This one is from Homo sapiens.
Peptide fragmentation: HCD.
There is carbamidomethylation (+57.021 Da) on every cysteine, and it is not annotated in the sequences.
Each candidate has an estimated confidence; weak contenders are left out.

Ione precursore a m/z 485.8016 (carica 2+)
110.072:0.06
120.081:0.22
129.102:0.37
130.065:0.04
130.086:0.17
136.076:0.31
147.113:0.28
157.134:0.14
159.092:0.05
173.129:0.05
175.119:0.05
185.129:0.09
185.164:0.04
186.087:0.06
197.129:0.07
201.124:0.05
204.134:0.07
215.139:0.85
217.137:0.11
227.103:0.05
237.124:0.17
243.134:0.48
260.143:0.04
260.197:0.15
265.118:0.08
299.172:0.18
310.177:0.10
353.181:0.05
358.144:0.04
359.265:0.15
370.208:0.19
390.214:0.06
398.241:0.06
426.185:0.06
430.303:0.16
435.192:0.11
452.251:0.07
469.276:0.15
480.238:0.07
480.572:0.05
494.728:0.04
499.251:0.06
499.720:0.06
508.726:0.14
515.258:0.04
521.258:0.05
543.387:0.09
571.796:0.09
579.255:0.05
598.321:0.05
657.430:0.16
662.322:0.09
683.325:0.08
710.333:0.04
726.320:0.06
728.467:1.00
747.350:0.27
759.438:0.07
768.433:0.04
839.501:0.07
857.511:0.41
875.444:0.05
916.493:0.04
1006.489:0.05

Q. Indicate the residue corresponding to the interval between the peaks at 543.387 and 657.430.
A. The step is 114.043; asparagine (N) has residue mass 114.043 and matches it.

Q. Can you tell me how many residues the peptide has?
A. Peptide length = 9 residues.

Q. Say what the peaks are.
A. 147.113 = y1, 260.197 = y2, 359.265 = y3, 430.303 = y4, 543.387 = y5, 657.430 = y6, 728.467 = y7, 857.511 = y8, 243.134 = b2, 129.102 = y1-18, 130.086 = y1-17, 839.501 = y8-18, 215.139 = a2, 186.087 = internal-AN, 299.172 = internal-ANL, 370.208 = internal-ANLA, 398.241 = internal-NLAV

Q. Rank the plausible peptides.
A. LEANLAVLK (0.99)
Apparently also in the isolation window: LATYMKPEMWGK [z=3] - 185.129 = b2, 204.134 = y2, 390.214 = y3, 521.258 = y4, 747.350 = y6, 875.444 = y7, 1006.489 = y8